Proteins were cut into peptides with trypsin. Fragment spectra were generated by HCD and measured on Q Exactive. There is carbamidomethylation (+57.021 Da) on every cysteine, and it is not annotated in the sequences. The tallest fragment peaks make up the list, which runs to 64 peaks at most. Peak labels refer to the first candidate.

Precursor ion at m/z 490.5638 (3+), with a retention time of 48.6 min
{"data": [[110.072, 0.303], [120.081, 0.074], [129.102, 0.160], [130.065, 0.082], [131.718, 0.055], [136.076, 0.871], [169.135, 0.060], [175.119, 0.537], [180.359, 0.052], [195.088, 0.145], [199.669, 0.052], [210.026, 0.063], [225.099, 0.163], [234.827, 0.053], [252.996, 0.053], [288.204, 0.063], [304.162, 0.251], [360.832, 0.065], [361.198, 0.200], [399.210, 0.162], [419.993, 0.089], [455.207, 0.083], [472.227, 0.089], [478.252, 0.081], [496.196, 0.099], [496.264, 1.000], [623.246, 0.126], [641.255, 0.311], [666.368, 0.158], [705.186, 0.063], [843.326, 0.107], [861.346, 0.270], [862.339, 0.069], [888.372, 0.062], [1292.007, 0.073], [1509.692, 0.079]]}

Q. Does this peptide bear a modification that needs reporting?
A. Modifications to report: none.

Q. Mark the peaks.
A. 496.264 [y4], 136.076 [imm(Y)], 175.119 [y1], 641.255 [b6], 110.072 [imm(H)], 861.346 [b8], 225.099 [b2], 399.210 [y3], 666.368 [y6], 623.246 [b6-H2O], 843.326 [b8-H2O], 478.252 [y4-H2O]

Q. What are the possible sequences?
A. HSVDSDYGLPSHR (0.99)

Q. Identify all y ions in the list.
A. y1, y3, y4 and y6.

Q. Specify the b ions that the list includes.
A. b2, b6 and b8.

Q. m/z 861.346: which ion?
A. That peak, m/z 861.346, is b8: the first 8 residues (HSVDSDYG), charge 1+.